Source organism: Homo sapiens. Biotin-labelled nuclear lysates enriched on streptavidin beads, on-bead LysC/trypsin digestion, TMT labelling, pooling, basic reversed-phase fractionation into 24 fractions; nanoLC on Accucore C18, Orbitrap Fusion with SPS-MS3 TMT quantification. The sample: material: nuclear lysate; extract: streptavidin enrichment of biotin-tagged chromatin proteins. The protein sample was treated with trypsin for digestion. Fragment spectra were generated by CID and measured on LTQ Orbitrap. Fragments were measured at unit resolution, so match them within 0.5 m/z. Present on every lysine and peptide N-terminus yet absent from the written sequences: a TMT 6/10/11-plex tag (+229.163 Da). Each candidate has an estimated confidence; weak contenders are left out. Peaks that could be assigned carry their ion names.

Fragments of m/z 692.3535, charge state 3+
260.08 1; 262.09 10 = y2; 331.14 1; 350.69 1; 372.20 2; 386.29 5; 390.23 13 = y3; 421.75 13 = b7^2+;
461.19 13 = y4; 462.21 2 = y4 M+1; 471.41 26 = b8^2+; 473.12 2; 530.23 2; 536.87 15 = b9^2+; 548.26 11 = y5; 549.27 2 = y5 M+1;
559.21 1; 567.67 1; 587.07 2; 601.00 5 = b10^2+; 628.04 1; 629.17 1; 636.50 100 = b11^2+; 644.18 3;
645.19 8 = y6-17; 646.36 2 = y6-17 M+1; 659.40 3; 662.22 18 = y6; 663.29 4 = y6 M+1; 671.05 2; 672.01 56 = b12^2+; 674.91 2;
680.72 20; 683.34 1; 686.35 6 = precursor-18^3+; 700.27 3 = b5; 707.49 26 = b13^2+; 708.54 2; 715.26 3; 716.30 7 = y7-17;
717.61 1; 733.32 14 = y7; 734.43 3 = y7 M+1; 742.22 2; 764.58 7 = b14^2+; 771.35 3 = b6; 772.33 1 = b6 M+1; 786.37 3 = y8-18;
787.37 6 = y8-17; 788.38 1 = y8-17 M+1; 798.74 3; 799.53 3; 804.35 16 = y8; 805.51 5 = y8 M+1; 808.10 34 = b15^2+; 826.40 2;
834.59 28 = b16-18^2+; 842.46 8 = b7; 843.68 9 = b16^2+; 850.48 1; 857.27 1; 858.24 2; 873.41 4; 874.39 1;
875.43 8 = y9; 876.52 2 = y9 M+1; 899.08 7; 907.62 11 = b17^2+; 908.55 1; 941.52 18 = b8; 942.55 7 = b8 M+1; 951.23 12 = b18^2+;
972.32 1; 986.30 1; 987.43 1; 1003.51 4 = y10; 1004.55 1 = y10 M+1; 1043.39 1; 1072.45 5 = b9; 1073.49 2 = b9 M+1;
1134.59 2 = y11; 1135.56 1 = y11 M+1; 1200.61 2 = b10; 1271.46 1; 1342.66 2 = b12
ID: AQEAAAAVMQAAANSAQSR
Assignment confidence: 0.99
Other possibilities: none found
Chemical formula: C81[13C]4H144N27[15N]O30S
Cleavages seen: 14 of 18
From protein: AT-rich interactive domain-containing protein 1B (ARID1B, Q8NFD5)
Location: 1012-1030
Species: Homo sapiens